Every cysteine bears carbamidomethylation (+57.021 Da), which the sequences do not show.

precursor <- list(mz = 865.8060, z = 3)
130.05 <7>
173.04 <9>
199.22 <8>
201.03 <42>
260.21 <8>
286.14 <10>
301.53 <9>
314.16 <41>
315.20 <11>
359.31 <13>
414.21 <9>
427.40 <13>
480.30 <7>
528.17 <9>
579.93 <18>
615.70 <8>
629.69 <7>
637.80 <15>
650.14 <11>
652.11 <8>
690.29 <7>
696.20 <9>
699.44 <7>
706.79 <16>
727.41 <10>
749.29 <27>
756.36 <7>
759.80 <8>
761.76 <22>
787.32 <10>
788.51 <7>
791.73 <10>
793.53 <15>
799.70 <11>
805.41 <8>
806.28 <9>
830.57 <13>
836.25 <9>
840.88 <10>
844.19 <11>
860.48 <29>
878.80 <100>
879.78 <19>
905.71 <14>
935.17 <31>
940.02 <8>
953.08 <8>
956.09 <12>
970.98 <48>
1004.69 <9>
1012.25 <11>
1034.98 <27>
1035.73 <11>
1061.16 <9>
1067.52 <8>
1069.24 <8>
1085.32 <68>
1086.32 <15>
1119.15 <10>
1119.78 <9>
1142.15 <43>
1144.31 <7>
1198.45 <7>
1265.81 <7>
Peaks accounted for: {"260.21": "y2 +IK", "359.31": "y3 +V", "696.20": "y11++", "878.80": "y14++ +PHM", "935.17": "y15++ +L", "970.98": "y16++ +A", "1034.98": "y17++ +Q", "690.29": "y17+++", "1085.32": "y18++ +T", "1198.45": "y20++ +IL", "201.03": "b2 +AE", "314.16": "b3 +I", "427.40": "b4 +L", "528.17": "b5 +T", "727.41": "b7 +QA", "1119.15": "b19++", "130.05": "y1-NH3", "173.04": "a2", "699.44": "a7", "286.14": "a3 or y5++", "761.76": "y12++ or y19+++"}
Shortlist:
#1 AEILTQALPHMQRYDQEIVVIK (prob. 0.99)
Modified residues: none
Molecular formula: C116H191N31O34S
Matched intensity: 49%
Backbone bonds with an ion: 10 of 21
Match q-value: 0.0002
Source protein: Acetylglutamate kinase (argB, A0A1P8QUI4)
Position in protein: 12-33
Organism: Methylorubrum extorquens
Stretches of unproven order: A1-E2, P9-M11, Q12-V19, I21-K22

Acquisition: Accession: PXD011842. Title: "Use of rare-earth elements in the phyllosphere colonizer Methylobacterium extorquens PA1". The sample under study is from Methylorubrum extorquens PA1. Sample conditions: strain: PA1; material: bacterial cells. The proteins had been digested by trypsin. Mass spectrometer: Orbitrap Fusion. Fragmentation method: HCD. Fragment tolerance: 0.5 m/z.